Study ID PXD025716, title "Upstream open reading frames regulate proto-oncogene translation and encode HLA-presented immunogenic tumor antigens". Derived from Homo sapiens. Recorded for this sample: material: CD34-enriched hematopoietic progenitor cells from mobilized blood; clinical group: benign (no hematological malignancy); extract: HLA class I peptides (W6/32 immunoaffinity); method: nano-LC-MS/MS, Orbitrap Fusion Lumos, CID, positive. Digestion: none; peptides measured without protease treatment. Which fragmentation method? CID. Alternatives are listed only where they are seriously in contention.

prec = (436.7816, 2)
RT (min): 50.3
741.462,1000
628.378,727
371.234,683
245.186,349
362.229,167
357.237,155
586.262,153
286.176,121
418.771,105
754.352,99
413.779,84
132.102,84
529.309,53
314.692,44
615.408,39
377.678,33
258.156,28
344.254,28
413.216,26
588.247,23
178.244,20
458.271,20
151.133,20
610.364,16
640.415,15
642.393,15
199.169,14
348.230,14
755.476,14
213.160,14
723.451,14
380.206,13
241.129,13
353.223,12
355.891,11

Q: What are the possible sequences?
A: TRISAVLL
Confidence: 0.99

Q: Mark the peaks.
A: y1 132.102, internal-VL 213.160, b2-NH3 241.129, y2 245.186, b2 258.156, b6^2+ 314.692, y3 344.254, b7-H2O^2+ 362.229, b4 458.271, b5 529.309, b6-H2O 610.364, y6 615.408, b6 628.378, b7-H2O 723.451, b7 741.462